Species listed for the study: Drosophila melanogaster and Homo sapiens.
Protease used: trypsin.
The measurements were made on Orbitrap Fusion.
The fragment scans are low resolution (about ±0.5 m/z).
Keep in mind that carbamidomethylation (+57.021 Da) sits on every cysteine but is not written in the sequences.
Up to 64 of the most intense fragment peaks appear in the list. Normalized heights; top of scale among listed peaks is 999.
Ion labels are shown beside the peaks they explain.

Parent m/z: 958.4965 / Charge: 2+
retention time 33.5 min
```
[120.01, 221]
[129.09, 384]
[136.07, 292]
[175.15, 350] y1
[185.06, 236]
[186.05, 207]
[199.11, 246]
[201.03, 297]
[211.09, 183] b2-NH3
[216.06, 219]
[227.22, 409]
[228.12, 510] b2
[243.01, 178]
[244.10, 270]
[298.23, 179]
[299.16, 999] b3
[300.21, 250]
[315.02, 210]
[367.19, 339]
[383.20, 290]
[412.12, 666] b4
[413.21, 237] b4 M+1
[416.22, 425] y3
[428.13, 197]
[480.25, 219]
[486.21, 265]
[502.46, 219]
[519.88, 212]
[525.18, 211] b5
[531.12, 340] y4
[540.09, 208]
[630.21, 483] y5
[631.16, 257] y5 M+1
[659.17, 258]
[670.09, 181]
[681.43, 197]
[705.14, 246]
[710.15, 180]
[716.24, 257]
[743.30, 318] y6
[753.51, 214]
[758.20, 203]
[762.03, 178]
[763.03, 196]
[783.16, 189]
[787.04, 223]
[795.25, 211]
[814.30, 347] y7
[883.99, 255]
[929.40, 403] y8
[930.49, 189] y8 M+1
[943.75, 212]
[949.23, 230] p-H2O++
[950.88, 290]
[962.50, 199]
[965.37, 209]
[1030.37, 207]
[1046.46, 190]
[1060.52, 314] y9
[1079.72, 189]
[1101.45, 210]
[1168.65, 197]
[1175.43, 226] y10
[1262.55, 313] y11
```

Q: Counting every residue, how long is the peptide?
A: Its length is 17 residues.

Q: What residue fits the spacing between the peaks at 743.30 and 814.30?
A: Delta = 71.00; match: alanine (A) (residue mass 71.04).

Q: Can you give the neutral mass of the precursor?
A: Taking the proton mass 1.00728 off the m/z and then multiplying by 2 gives 1914.978 Da.

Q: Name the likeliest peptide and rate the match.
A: LNALLESDMDAIVDLQR [almost certain]